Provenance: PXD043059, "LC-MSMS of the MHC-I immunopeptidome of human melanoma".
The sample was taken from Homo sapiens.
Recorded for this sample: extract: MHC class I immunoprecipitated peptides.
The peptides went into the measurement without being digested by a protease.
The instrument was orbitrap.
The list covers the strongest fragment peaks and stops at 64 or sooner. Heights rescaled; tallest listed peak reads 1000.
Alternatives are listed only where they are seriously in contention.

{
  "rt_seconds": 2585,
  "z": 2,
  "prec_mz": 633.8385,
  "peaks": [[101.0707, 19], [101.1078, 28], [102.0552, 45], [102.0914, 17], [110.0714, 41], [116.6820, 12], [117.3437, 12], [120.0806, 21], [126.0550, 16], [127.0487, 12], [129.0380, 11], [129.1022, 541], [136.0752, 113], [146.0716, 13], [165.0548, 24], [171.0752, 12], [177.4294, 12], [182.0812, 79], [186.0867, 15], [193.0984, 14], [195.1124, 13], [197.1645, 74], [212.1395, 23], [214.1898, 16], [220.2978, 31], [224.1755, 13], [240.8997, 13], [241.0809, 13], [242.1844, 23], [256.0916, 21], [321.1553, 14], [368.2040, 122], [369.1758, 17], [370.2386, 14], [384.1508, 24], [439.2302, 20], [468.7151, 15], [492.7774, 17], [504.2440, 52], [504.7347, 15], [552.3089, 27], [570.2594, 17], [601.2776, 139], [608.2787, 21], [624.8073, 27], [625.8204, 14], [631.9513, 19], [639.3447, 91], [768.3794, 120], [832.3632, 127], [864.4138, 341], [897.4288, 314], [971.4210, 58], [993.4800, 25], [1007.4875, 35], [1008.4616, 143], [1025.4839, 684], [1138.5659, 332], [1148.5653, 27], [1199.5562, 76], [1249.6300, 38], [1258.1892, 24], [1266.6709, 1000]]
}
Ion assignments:
101.07 → imm Q
101.11 → a1
102.06 → imm E
136.08 → imm Y
182.08 → y1
214.19 → a2
224.18 → b2-H2O
242.18 → b2
370.24 → b3
439.23 → y3
492.78 → b8(2+)
504.24 → y8-H2O(2+)
504.73 → y8-NH3(2+)
552.31 → y4
639.34 → y5
768.38 → y6
897.43 → y7
1007.49 → y8-H2O
1008.46 → y8-NH3
1025.48 → y8
1138.57 → y9
ID: KIQEESLRTY, probability 99%
PTMs: none
Calculated mass: 1265.6616 Da
Mass error: +0.7 ppm
Backbone bonds with an ion: 9 of 9
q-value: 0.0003
Precursor neutral mass: 1265.662 Da
Order taken from the database: none